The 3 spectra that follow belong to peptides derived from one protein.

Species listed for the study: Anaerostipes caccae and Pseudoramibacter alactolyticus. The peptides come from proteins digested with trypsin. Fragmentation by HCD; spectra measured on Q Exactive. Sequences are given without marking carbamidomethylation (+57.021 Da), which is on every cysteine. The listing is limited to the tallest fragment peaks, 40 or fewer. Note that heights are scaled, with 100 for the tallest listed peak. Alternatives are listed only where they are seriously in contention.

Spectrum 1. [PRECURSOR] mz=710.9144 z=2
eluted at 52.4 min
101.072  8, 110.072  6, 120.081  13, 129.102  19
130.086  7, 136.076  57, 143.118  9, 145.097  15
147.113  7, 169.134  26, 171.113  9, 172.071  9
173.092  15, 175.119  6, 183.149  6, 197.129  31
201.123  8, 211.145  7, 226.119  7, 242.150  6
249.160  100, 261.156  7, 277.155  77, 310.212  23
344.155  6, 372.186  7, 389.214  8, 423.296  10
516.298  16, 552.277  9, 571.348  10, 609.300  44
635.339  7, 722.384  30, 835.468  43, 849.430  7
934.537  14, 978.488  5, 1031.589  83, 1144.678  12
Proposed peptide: YILPVLIGYQGGK
P(correct): 0.99
Peak labels: y1 (147.113), y3 (261.156), y4 (389.214), y5 (552.277), y6 (609.300), y7 (722.384), y8 (835.468), y9 (934.537), y10 (1031.589), y10 2+ (516.298), y11 (1144.678), b2 (277.155), y1-H2O (129.102), y1-NH3 (130.086), y4-NH3 (372.186), a2 (249.160), int IG-CO (143.118), int PV-CO (169.134), int IG (171.113), int LP-CO (183.149), int PV (197.129), int LP (211.145), int LPV (310.212), int ILPV (423.296), imm Q (101.072), imm Y (136.076)

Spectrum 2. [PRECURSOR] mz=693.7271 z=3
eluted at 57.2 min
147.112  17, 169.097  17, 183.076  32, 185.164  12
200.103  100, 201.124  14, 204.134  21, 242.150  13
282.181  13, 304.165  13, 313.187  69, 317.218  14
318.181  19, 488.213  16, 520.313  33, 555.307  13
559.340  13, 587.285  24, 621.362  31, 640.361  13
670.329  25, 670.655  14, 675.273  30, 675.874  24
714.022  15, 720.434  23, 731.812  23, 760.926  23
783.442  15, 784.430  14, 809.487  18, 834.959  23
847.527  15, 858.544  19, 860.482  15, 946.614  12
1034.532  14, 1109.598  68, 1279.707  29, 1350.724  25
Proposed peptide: AQLVFGIAGIGNEHLELLGK
P(correct): 0.99
Peak labels: y1 (147.112), y2 (204.134), y3 (317.218), y5 (559.340), y7 (809.487), y10 (1109.598), y10 2+ (555.307), y12 (1279.707), y12 2+ (640.361), y13 (1350.724), y13 2+ (675.874), b2 (200.103), b3 (313.187), b15 2+ (760.926), b2-NH3 (183.076), b8-NH3 (783.442), int QL (242.150), int VFG (304.165), int FGI (318.181)

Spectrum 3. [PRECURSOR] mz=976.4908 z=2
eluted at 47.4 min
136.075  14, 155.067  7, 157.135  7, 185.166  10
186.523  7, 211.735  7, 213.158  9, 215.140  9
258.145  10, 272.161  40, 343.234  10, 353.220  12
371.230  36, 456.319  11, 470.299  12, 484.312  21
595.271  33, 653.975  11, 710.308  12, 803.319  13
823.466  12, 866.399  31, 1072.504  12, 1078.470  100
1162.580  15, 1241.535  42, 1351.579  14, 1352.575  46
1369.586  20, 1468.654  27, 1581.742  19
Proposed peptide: TGIVLVQYPDGVDFGDEK
P(correct): 0.99
Peak labels: y5 (595.271), y6 (710.308), y8 (866.399), y10 (1078.470), y11 (1241.535), y12 (1369.586), y13 (1468.654), y14 (1581.742), b3 (272.161), b4 (371.230), b5 (484.312), y2-H2O (258.145), y12-H2O (1351.579), y12-NH3 (1352.575), b4-H2O (353.220), a4 (343.234), a5 (456.319), int IV-CO (185.166), int IV (213.158), imm Y (136.075)

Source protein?
Mannitol-specific phosphotransferase enzyme IIA component (mtlA, B0MBD8, Anaerostipes caccae).

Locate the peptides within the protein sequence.
YILPVLIGYQGGK (54-66), TGIVLVQYPDGVDFGDEK (552-569), AQLVFGIAGIGNEHLELLGK (570-589).

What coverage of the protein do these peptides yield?
51 of 617 residues; coverage 8%.